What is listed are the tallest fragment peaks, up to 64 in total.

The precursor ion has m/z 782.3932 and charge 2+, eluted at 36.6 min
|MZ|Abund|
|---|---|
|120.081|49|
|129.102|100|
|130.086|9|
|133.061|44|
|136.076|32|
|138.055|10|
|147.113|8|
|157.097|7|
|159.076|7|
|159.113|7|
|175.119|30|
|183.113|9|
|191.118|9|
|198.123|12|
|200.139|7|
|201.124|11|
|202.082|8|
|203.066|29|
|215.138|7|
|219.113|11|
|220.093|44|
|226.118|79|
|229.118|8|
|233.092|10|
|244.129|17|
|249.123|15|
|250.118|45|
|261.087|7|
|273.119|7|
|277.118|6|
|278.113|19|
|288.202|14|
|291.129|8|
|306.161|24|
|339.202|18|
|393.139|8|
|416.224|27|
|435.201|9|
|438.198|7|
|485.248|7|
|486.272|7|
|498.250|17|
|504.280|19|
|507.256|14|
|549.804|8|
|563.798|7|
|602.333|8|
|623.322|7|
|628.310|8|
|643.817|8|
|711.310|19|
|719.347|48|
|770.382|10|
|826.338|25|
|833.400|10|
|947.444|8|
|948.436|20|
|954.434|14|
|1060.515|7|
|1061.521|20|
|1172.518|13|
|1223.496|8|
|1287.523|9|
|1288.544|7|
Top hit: LDKFAAEHTIFASN 99%
Mods: none | Molecular formula: C71H106N18O22 | Calculated monoisotopic mass: 1562.7729 Da | Mass error: -0.7 ppm | Share of listed intensity explained: 27% | Backbone bonds with an ion: 7 of 13 | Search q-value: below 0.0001 | From protein: Hydroxyacyl-coenzyme A dehydrogenase, mitochondrial (Hadh, Q61425) | Measured neutral mass: 1562.772 Da | Order not fixed by the main ion series: L1-D2, K3-F4, A5-T9
Matched peaks: 120.081 [immonium F]; 133.061 [y1]; 201.124 [a2]; 202.082 [y2-H2O]; 203.066 [y2-NH3]; 220.093 [y2]; 229.118 [b2]; 273.119 [y3-H2O]; 291.129 [y3]; 339.202 [b3-H2O]; 438.198 [y4]; 486.272 [b4-H2O]; 498.250 [b9-H2O²⁺]; 504.280 [b4]; 507.256 [b9²⁺]; 563.798 [b10²⁺]; 1060.515 [y10]

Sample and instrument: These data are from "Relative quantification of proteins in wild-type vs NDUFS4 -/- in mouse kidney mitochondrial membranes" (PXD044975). Taxon: Mus musculus. The sample: material: kidney mitochondrial membranes; genotype: wild type; health: healthy; time: age 4-5 weeks. The digestion used trypsin. Mass spectrometer: Q Exactive HF. Fragmentation method: HCD.